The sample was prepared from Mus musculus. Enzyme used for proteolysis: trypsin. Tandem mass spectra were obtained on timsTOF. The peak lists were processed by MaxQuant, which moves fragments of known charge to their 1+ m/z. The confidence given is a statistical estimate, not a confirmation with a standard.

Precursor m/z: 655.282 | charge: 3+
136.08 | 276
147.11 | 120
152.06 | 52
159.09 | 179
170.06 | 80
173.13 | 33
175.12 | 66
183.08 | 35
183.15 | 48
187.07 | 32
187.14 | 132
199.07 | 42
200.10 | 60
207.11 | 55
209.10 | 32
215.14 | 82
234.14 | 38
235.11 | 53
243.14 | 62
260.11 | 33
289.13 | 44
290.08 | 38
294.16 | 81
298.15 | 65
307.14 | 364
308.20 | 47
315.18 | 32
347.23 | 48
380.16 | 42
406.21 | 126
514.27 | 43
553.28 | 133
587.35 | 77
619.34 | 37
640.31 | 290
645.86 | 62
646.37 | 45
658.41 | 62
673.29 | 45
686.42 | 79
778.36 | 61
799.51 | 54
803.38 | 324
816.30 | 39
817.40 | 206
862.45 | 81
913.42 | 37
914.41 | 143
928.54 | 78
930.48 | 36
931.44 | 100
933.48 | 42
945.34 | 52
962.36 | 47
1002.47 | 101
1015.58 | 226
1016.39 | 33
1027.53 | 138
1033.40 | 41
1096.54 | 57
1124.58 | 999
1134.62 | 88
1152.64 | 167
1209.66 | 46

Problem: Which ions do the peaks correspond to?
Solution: 147.11 (y(1)) | 307.14 (y(2)) | 406.21 (y(3)) | 553.28 (y(4)) | 640.31 (y(5)) | 803.38 (y(6)) | 931.44 (y(7)) | 1002.47 (y(8)) | 315.18 (b(2)) | 673.29 (b(5)) | 962.36 (b(7)) | 1033.40 (b(8)) | 289.13 (y(2)-H2O) | 913.42 (y(7)-H2O) | 914.41 (y(7)-NH3) | 298.15 (b(2)-NH3) | 816.30 (b(6)-NH3) | 945.34 (b(7)-NH3) | 136.08 (Imm-Y) | 159.09 (Imm-W)

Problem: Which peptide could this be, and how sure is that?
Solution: WKDENC[+57.0215]EAQYSFVC[+57.0215]K
Match confidence: near certain, 99%

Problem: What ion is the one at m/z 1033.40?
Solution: The ion at m/z 1033.40 is b(8), corresponding to the first 8 residues (WKDENCEA), charge 1+.

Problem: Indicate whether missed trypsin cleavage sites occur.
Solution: The missed-cleavage count is 1, with no cut after K2.

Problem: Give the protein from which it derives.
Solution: Lithostathine-2 (Reg2, Q08731), residues 156 to 170.